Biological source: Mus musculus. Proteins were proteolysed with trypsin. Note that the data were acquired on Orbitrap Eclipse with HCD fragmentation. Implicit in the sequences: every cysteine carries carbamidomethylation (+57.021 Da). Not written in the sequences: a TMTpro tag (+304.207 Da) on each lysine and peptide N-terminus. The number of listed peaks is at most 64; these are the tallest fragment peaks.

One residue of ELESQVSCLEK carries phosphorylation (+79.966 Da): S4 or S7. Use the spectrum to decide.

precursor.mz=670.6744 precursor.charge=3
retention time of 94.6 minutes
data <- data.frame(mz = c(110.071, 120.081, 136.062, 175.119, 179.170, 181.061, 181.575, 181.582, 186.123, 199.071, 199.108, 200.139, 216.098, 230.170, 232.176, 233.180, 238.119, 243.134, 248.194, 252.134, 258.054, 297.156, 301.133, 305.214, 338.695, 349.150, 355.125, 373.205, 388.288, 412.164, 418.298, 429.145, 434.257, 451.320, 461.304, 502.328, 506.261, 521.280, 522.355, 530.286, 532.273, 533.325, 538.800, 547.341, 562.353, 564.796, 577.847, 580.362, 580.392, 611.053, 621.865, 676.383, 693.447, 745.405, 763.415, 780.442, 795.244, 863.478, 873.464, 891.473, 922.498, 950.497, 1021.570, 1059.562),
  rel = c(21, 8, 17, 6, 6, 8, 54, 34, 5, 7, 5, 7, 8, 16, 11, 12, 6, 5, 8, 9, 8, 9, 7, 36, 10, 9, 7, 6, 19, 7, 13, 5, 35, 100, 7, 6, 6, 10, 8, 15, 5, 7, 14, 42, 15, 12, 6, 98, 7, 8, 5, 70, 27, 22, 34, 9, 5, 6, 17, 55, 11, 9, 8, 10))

The ions b4 at 763.415 and b5 at 891.473 fit S7 and not S4. With the modification at S7, the peptide reads ELESQVS[+79.9663]CLEK.

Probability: 0.99
Identified fragments:
451.32 → y1
580.36 → y2
676.38 → b3
891.47 → b5
547.34 → b2
305.21 → intact tag
434.26 → b1
763.42 → b4
693.45 → y3
745.41 → b4-H2O
873.46 → b5-H2O
562.35 → y2-H2O
922.50 → y5-H3PO4
1059.56 → b7-H3PO4
216.10 → internal SQ
1021.57 → y6-H3PO4
863.48 → a5
243.13 → internal LE